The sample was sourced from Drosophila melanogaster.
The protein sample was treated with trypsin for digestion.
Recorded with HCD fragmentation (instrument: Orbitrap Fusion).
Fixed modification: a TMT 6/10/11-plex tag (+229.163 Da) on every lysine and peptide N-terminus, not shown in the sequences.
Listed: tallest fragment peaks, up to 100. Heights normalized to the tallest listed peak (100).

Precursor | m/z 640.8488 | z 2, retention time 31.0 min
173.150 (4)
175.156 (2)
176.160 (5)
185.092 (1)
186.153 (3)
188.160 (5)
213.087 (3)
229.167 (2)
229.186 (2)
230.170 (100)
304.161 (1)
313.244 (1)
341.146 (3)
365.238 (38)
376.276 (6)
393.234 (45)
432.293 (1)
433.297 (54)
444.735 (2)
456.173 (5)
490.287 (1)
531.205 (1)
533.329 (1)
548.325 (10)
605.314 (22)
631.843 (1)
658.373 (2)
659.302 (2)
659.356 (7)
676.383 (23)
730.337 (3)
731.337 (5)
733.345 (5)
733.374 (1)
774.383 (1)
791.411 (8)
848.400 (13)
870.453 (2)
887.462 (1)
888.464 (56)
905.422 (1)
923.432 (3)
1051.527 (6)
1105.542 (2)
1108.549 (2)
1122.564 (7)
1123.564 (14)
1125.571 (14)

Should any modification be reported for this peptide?
The answer is no.

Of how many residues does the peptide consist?
Length: 7 residues.

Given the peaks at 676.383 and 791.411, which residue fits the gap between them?
Observed 115.028, residue mass 115.027, matched to aspartate (D).

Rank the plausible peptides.
1. YPDQDGK | 0.99

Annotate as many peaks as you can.
185.09 internal PD-28, 213.09 internal PD, 230.17 whole tag, 341.15 internal PDQ, 365.24 a1, 376.28 y1, 393.23 b1, 433.30 y2, 444.74 y6^2+, 456.17 internal PDQD, 490.29 b2, 548.33 y3, 605.31 b3, 631.84 precursor-18^2+, 658.37 y4-18, 659.36 y4-17, 676.38 y4, 733.37 b4, 774.38 y5-17, 791.41 y5, 848.40 b5, 870.45 y6-18, 888.46 y6, 905.42 b6

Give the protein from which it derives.
Prolyl endopeptidase (Dmel\CG5355, Q9VKW5), residues 236 to 242 (other genes whose proteins hold it: 1).

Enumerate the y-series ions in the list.
y1, y2, y3, y4, y5 and y6.

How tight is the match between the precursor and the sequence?
Taking 640.8480 as the calculated m/z, the error equals +1.3 ppm.

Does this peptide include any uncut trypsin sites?
The peptide contains none.